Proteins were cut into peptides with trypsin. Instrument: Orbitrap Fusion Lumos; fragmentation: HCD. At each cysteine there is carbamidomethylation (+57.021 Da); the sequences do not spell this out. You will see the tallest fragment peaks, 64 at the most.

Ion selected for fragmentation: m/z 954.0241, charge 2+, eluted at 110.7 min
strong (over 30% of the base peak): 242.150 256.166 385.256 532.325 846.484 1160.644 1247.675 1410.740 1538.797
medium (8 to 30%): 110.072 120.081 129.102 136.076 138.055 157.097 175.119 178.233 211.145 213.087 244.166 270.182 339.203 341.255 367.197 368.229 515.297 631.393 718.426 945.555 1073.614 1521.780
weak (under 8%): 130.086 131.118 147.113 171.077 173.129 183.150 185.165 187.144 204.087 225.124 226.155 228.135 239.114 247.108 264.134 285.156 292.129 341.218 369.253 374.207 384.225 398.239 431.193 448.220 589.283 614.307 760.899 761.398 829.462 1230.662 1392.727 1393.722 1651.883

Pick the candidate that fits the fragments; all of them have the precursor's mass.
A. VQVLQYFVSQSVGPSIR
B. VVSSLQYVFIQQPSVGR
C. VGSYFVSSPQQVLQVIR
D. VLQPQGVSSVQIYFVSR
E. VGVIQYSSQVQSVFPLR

E - VGVIQYSSQVQSVFPLR. Matched b and y ion counts: 3 for A, 3 for B, 3 for C, 2 for D and 16 for E.

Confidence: 99%
Matched peaks:
- y1, 175.119
- y3, 385.256
- y4, 532.325
- y5, 631.393
- y6, 718.426
- y7, 846.484
- y8, 945.555
- y9, 1073.614
- y10, 1160.644
- y11, 1247.675
- y12, 1410.740
- y13, 1538.797
- y14, 1651.883
- b2, 157.097
- b3, 256.166
- b4, 369.253
- y3-NH3, 368.229
- y4-NH3, 515.297
- y7-NH3, 829.462
- y12-H2O, 1392.727
- y12-NH3, 1393.722
- y13-NH3, 1521.780
- y13-H2O(2+), 760.899
- a2, 129.102
- a4, 341.255
- int(PL-CO), 183.150
- int(PL), 211.145
- int(QV), 228.135
- int(IQ), 242.150
- int(QY-CO), 264.134
- int(GVI), 270.182
- int(QY), 292.129
- int(VIQ), 341.218
- int(GVIQ), 398.239
- F immonium, 120.081
- Y immonium, 136.076
- y13-H2O(2+) 13C, 761.398